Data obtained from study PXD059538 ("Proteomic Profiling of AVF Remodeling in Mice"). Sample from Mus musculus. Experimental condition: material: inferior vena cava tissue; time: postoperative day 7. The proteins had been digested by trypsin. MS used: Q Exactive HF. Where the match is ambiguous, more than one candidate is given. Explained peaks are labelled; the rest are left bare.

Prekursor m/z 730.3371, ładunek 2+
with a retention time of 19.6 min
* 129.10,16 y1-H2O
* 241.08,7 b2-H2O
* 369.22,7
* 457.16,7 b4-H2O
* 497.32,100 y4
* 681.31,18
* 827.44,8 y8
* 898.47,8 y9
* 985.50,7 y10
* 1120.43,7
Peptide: EEDTSAGTGDPPRK, probability 0.90
Molecular formula: C58H94N18O26
Precursor mass error: +0.7 ppm
Bond coverage: 4 of 13
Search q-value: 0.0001
Source protein: Ubiquitin carboxyl-terminal hydrolase 5 (Usp5, P56399)
Position in protein: 81-94
Protein's organism: Mus musculus
Order not fixed by the main ion series: E1-T4, G7-D10, P11-K14